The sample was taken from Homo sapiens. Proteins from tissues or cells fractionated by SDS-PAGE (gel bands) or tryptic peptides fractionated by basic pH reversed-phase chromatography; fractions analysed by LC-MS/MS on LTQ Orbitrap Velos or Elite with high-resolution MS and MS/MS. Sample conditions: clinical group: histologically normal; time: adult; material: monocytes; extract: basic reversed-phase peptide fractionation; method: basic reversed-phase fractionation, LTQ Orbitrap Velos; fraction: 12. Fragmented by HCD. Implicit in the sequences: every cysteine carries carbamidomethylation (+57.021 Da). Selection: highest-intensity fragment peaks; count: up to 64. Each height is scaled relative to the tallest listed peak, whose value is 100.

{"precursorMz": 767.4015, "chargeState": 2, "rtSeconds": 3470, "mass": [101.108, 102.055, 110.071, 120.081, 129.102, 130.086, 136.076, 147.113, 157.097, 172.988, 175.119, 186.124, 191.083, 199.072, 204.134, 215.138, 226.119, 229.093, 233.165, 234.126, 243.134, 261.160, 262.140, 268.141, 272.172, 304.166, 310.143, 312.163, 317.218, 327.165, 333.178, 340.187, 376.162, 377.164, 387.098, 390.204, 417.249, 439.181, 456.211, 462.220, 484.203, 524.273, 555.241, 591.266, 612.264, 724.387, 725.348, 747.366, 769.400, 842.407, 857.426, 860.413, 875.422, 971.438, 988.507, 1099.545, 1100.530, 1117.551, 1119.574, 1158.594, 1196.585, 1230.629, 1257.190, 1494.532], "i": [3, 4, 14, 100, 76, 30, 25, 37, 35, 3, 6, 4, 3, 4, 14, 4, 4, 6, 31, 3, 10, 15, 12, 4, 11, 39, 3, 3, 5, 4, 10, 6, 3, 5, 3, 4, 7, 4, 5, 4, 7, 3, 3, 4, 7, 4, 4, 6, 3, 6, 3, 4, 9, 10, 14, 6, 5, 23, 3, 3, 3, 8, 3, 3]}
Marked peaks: 147.113 [y1], 262.140 [y2], 333.178 [y3], 462.220 [y4], 591.266 [y5], 747.366 [y6], 875.422 [y7], 988.507 [y8], 1117.551 [y9], 1230.629 [y10], 157.097 [b1], 304.166 [b2], 417.249 [b3], 130.086 [y1-NH3], 1099.545 [y9-H2O], 1100.530 [y9-NH3], 129.102 [a1], 215.138 [internal IE-CO], 233.165 [internal FI-CO], 243.134 [internal IE], 261.160 [internal FI], 390.204 [internal FIE], 101.108 [immonium K], 102.055 [immonium E], 120.081 [immonium F]
Best candidate: (carb)-LFIELQREEADK
Reliability: 99%
Molecular formula: C67H108N18O23; Mass error: +3.2 ppm; Backbone bonds with an ion: 11 of 11; Organism: Homo sapiens; Precursor neutral mass: 1532.788 Da; Order not fixed by the main ion series: none